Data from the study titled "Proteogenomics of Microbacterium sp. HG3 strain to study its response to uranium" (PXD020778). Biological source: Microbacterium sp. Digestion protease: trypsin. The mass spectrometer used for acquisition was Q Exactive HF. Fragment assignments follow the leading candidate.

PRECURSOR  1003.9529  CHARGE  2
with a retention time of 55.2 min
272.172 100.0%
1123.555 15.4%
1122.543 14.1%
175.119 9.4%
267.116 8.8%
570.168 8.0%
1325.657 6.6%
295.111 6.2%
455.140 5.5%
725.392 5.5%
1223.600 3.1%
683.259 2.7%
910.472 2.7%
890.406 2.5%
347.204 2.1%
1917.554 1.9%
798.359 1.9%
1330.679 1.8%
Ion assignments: [(175.12, "y1 +R"), (272.17, "y2 +P"), (725.39, "y7"), (910.47, "y9 +GQ"), (1122.54, "y11 +PD"), (1223.60, "y12 +T"), (295.11, "b2 +M[Oxidation]F"), (455.14, "b3 +C[Carbamidomethyl]"), (570.17, "b4 +D"), (683.26, "b5 +L"), (267.12, "a2"), (1123.56, "y11 iso1")]
Peptide: M[Oxidation]FC[Carbamidomethyl]DLTTPDGQPAVADPR [leaning, 75%] / M[Oxidation]FC[Carbamidomethyl]DITTPDGQPAVADPR [doubtful, 25%]